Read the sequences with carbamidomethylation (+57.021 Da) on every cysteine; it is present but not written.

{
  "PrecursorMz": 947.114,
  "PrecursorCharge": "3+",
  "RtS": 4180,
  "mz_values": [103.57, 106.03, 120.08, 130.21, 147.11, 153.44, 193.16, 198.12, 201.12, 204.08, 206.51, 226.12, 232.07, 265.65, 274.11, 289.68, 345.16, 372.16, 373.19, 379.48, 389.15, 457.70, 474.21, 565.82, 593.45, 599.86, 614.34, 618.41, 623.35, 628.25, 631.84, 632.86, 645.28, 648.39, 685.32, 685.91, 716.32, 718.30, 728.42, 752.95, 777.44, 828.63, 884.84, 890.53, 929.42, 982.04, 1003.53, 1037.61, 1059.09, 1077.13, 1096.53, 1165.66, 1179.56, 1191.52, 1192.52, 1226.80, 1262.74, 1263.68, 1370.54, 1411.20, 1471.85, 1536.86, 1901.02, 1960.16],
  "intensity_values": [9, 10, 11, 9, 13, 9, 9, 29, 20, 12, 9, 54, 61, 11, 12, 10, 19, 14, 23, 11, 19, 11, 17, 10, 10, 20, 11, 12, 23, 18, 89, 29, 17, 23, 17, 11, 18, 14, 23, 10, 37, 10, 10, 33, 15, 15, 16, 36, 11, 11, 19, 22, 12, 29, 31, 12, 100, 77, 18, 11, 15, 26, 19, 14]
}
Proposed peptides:
#1 ACIENGASCIDISGEPQFLELM[Oxidation]QLK | fairly confident, 90%
Chemical formula: C120H195N31O42S3 | Explained intensity: 18% | Cleavages seen: 6 of 24 | Protein: Saccharopine dehydrogenase-like oxidoreductase (SCCPDH, Q8NBX0) | Location: 112-136
Matched peaks: 120.08 -> immonium F, 147.11 -> y1, 204.08 -> a2, 232.07 -> b2, 345.16 -> b3, 474.21 -> b4, 631.84 -> y10++, 648.39 -> y5

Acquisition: The sample comes from Homo sapiens. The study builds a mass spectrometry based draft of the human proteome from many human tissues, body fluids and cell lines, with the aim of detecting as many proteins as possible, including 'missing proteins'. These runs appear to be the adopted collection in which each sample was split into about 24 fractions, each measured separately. Cleavage enzyme: trypsin. Fragmentation was done with HCD.